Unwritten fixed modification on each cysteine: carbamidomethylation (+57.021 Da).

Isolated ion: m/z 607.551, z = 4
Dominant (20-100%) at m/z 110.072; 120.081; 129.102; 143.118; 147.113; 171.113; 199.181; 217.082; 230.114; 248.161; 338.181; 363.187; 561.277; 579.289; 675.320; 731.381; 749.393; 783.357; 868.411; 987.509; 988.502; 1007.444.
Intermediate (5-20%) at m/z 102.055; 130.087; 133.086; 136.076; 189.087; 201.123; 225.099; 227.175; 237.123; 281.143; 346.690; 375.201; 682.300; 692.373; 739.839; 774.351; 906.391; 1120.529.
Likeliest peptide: HSLPSGLGLSETQITSHGFDN[Deamidated]TK
Reliability: 99%
Modified residues: deamidation on N21
Elemental formula: C104H163N29O38
Theoretical neutral mass: 2426.1714 Da
Intensity explained: 87%
Bond coverage: 15 of 22
Protein's organism: Homo sapiens
Identified fragments: y1 = 147.113, y2 = 248.161, y3 = 363.187, y6 = 682.300, y8 = 906.391, y9 = 1007.444, y10 = 1120.529, y12++ = 675.320, y13++ = 739.839, y14++ = 783.357, y16++ = 868.411, b2 = 225.099, b3 = 338.181, b6 = 579.289, b7 = 692.373, b7++ = 346.690, b8 = 749.393, b8++ = 375.201, y1-H2O = 129.102, y1-NH3 = 130.087, y14-H2O++ = 774.351, b6-H2O = 561.277, b6-H2O++ = 281.143, b8-H2O = 731.381, int GL-CO = 143.118, int GL = 171.113, int TS = 189.087, int SL = 201.123, int SE = 217.082, int TQ = 230.114, imm E = 102.055, imm H = 110.072, imm F = 120.081

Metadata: The origin of the sample is Homo sapiens. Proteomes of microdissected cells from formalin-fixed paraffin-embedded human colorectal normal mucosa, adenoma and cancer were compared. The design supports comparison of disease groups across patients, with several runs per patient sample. Cleavage enzyme: trypsin. Precursor fragmentation: HCD.